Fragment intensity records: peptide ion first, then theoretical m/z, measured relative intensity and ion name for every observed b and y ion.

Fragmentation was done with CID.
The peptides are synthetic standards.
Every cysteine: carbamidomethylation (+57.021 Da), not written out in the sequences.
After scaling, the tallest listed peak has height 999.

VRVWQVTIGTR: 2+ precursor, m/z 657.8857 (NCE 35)
256.177 440 b2
274.164 40 y5++
276.167 40 y2
323.698 40 y6++
333.188 170 y3
335.195 20 b5++
355.245 110 b3
384.729 220 b6++
387.727 60 y7++
435.253 80 b7++
446.272 250 y4
480.767 50 y8++
491.795 60 b8++
520.306 50 b9++
530.301 150 y9++
541.325 400 b4
547.320 549 y5
570.830 100 b10++
608.352 190 y10++
646.388 639 y6
669.383 250 b5
768.452 350 b6
774.447 569 y7
869.499 340 b7
960.526 879 y8
982.583 430 b8
1039.605 190 b9
1059.595 999 y9
1140.652 360 b10

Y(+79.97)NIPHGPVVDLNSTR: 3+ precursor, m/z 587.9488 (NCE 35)
175.119 40 y1
239.124 20 y4++
276.167 30 y2
295.666 40 y5++
353.180 70 y6++
358.080 290 b2
363.199 140 y3
381.652 10 b6++
402.714 160 y7++
430.179 30 b7++
452.248 30 y8++
471.164 410 b3
477.242 539 y4
479.713 150 b8++
500.775 120 y9++
529.247 410 b9++
568.217 140 b4
597.815 40 y11++
643.302 390 b11++
646.341 999 y12++
700.324 110 b12++
702.883 350 y13++
705.353 420 y6
743.840 70 b13++
759.905 70 y14++
762.297 30 b6
794.364 60 b14++
804.421 150 y7
859.350 30 b7
903.489 30 y8
958.418 170 b8
1000.542 60 y9
1057.564 80 y10
1172.514 70 b10

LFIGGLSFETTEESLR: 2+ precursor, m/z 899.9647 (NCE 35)
261.160 40 b2
288.203 20 y2
374.244 30 b3
375.235 170 y3
431.265 30 b4
488.287 190 b5
504.278 170 y4
556.267 90 y9++
599.783 10 y10++
601.371 230 b6
633.320 180 y5
656.325 10 y11++
684.836 60 y12++
688.403 110 b7
713.346 70 y13++
734.368 270 y6
769.888 959 y14++
835.416 509 y7
843.423 100 y15++
964.458 599 y8
1065.562 50 b10
1111.527 579 y9
1166.609 30 b11
1198.559 999 y10
1295.652 30 b12
1311.643 120 y11
1368.664 160 y12
1424.694 40 b13
1425.686 450 y13
1511.726 20 b14
1538.770 70 y14
1624.810 20 b15

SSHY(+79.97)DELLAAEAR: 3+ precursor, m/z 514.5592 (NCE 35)
175.119 110 y1
246.156 230 y2
259.140 90 y5++
278.084 20 b4++
312.130 20 b3
315.682 330 y6++
372.224 200 y7++
375.199 250 y3
400.118 360 b6++
436.745 60 y8++
446.236 769 y4
456.660 260 b7++
494.259 270 y9++
548.721 999 b9++
555.160 30 b4
584.240 340 b10++
615.774 30 y10++
630.357 160 y6
648.761 130 b11++
670.187 40 b5
684.303 50 y11++
727.819 30 y12++
743.441 30 y7
799.229 70 b6
912.313 320 b7
1025.398 50 b8

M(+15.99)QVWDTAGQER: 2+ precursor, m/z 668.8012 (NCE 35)
276.101 180 b2
304.162 40 y2
375.170 400 b3
432.220 40 y3
481.720 10 y8++
489.242 240 y4
531.254 30 y9++
560.279 150 y5
561.249 170 b4
595.283 40 y10++
661.326 230 y6
676.276 50 b5
776.353 400 y7
777.324 130 b6
848.361 80 b7
905.382 20 b8
962.433 999 y8
1033.441 30 b9
1061.501 350 y9
1162.483 30 b10
1189.560 10 y10

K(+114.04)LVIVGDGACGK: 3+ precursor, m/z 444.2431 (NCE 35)
147.113 20 y1
204.134 50 y2
228.152 10 b3++
246.615 50 y5++
284.694 70 b4++
304.129 240 y6++
332.640 519 y7++
334.229 719 b5++
356.229 70 b2
362.739 290 b6++
364.165 290 y3
382.174 460 y8++
420.253 659 b7++
435.202 420 y4
438.716 70 y9++
455.298 150 b3
484.282 120 b9++
488.250 80 y10++
492.223 529 y5
544.792 30 y11++
564.298 100 b10++
568.382 999 b4
592.808 40 b11++
607.250 280 y6
664.272 719 y7
667.450 589 b5
724.472 100 b6
763.340 40 y8
839.499 20 b7

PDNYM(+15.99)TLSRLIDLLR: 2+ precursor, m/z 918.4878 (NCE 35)
401.287 999 y3
516.314 40 y4
549.853 10 y9++
600.377 20 y10++
604.292 20 b10++
629.398 20 y5
718.348 60 b12++
738.276 10 b6
742.482 50 y6
755.427 10 y12++
774.890 20 b13++
812.448 989 y13++
831.432 30 b14++
851.360 20 b7
869.961 20 y14++
898.583 30 y7
1094.494 10 b9
1098.699 10 y9
1207.578 10 b10
1320.662 30 b11
1435.689 749 b12
1661.857 50 b14

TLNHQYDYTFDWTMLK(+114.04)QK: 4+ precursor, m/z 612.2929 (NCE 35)
215.139 80 b2
275.171 40 y2
288.165 10 y6+++
297.653 20 b5++
315.700 30 y4++
379.185 40 b6++
381.221 80 y5++
431.744 30 y6++
436.698 200 b7++
437.557 30 y9+++
466.241 30 b4
471.239 40 y10+++
517.309 320 y3
518.230 220 b8++
524.784 160 y7++
525.594 100 y11+++
563.936 20 y12+++
568.754 110 b9++
582.297 90 y8++
594.299 140 b5
630.393 270 y4
642.288 20 b10++
655.832 200 y9++
660.977 40 y14+++
699.802 180 b11++
706.356 210 y10++
706.663 260 y15+++
724.667 50 b16+++
744.677 999 y16+++
757.363 40 b6
761.434 270 y5
767.353 50 b17+++
782.372 130 y17+++
787.887 360 y11++
792.841 80 b12++
843.365 150 b13++
845.401 170 y12++
862.482 120 y6
872.390 70 b7
908.885 60 b14++
926.932 30 y13++
965.427 30 b15++
990.962 20 y14++
1035.453 40 b8
1048.561 20 y7
1136.501 10 b9

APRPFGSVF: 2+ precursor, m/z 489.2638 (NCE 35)
166.086 390 y1
265.155 100 y2
325.198 90 b3
357.190 60 b7++
405.219 10 y7++
406.724 839 b8++
409.208 10 y4
453.745 40 y8++
569.319 40 b5
626.341 40 b6
653.329 90 y6
713.373 260 b7
809.430 10 y7
812.441 999 b8